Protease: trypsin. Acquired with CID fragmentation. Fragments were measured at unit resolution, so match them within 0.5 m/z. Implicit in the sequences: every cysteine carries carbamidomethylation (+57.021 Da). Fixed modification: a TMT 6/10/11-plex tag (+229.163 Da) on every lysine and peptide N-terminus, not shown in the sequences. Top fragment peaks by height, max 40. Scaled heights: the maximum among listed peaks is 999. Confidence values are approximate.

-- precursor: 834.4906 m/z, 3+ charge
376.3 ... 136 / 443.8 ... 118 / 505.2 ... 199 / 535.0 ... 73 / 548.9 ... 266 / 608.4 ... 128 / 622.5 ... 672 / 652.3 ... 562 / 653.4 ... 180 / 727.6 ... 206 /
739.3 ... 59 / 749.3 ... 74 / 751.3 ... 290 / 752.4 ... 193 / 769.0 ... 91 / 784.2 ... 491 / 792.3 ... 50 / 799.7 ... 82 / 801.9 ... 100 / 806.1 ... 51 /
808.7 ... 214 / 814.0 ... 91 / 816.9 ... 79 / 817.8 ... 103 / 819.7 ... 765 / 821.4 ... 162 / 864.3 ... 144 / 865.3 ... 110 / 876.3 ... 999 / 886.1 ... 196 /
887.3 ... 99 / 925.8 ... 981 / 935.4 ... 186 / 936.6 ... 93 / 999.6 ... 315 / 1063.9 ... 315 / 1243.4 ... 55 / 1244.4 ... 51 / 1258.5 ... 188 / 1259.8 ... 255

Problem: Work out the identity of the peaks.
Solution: 505.2 is y2+, 652.3 is y3+, 751.3 is y4+, 864.3 is y5+, 935.4 is y6+, 1258.5 is y9+, 808.7 is y12++, 749.3 is b5+, 886.1 is b6+, 443.8 is b6++, 548.9 is b8++, 1243.4 is b9+, 622.5 is b9++, 727.6 is b11++, 784.2 is b12++, 819.7 is b13++, 876.3 is b14++, 925.8 is b15++, 999.6 is b16++, 1063.9 is b17++, 376.3 is y1+ or y4++, 653.4 is y3+ M+1, 887.3 is b6+ M+1, 936.6 is y6+ M+1, 1244.4 is b9+ M+1

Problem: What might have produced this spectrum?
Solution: DAIYGHPLFPLLALVFEK (prob. 0.99)

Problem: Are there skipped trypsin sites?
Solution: The peptide contains none.